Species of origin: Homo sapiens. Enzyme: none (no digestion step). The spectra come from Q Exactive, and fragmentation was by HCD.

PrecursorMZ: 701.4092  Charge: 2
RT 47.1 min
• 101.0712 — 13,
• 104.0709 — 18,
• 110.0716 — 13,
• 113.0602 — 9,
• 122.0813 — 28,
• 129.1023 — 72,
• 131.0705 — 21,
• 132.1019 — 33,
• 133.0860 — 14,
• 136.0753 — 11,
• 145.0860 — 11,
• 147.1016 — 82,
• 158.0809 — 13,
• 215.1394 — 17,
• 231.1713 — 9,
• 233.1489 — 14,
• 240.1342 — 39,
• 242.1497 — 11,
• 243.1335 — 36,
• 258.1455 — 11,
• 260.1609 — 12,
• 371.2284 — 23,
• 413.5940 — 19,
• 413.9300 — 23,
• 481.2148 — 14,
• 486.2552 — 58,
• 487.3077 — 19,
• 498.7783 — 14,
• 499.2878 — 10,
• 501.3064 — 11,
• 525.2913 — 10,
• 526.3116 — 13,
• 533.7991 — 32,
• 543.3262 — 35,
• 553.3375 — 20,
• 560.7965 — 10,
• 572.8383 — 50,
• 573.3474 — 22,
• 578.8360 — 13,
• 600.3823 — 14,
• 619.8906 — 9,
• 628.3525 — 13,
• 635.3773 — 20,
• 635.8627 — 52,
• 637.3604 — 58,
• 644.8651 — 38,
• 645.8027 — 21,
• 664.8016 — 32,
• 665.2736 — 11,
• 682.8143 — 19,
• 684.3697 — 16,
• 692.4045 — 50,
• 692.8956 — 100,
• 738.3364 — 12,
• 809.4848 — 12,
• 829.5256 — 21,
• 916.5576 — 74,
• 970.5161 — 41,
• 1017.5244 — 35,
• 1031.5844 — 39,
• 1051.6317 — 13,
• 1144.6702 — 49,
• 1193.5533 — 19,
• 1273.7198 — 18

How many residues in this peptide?
12 residues.

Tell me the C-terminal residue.
L/I, leucine or isoleucine.

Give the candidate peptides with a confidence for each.
KELDSKTIRAQL (prob. 99%)

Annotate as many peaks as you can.
mz,ion
101.0712,imm(Q)
132.1019,y_1
215.1394,int. TI
240.1342,b_2-H2O
242.1497,y_2-H2O
243.1335,y_2-NH3
258.1455,b_2
260.1609,y_2
371.2284,b_3
486.2552,b_4
572.8383,y_10++
600.3823,y_5
628.3525,y_11-H2O++
635.8627,b_11++
637.3604,y_11++
692.4045,parent-H2O++
692.8956,parent-NH3++
829.5256,y_7
916.5576,y_8
1031.5844,y_9
1144.6702,y_10
1273.7198,y_11

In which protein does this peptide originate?
Double-strand-break repair protein rad21 homolog (RAD21, O60216), residues 330 to 341.

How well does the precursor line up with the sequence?
We calculate m/z 701.4066, so the error is +3.6 ppm.

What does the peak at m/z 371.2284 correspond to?
The ion observed at m/z 371.2284 is b_3. It represents the first 3 residues (KEL), charge 1+.